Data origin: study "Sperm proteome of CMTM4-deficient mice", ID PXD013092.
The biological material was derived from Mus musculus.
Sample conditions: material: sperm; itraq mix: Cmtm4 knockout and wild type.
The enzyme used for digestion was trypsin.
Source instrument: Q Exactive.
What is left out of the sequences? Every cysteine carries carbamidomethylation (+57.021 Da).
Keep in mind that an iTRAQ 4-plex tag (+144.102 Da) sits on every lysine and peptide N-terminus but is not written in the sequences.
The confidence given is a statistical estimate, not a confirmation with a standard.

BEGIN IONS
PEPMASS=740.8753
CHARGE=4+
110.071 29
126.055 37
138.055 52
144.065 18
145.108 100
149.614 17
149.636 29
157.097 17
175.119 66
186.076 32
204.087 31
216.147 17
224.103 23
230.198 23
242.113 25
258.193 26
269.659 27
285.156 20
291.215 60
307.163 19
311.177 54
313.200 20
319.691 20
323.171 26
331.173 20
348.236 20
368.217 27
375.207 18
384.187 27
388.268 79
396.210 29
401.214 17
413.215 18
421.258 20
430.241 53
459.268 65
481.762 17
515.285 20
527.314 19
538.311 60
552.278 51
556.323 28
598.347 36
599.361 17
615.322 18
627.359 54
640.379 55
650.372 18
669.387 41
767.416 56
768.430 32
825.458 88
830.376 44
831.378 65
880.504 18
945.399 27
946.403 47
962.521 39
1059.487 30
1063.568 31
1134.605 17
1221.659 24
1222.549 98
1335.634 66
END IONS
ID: APPQTQLPSGASSGTGSASATHGGAPLPGTR
How sure: probable, 90%
Lower-ranked matches: none close
PTMs: only the fixed ones | Calculated monoisotopic mass: 2959.4870 Da | Share of listed intensity explained: 37% | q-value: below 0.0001 | Source protein: Large proline-rich protein BAG6 (Bag6, Q9Z1R2) | Position in protein: 88-118 | Neutral mass: 2959.472 Da | Residues whose order the peaks leave open: P3-Q4, T5-Q6, P8-S19, G24-A25, P26-L27, P28-T30
Ion assignments:
110.071	H immonium
145.108	cleaved tag
175.119	y1
216.147	b1
224.103	internal-PSG-H2O
242.113	internal-PSG
313.200	b2
323.171	internal-PPQ
413.215	y4-NH3
430.241	y4
481.762	y10(2+)
538.311	b4
552.278	internal-PPQTQ
640.379	y6
767.416	b6
768.430	y8
825.458	y9
880.504	b7
962.521	y10
1063.568	y11
1134.605	y12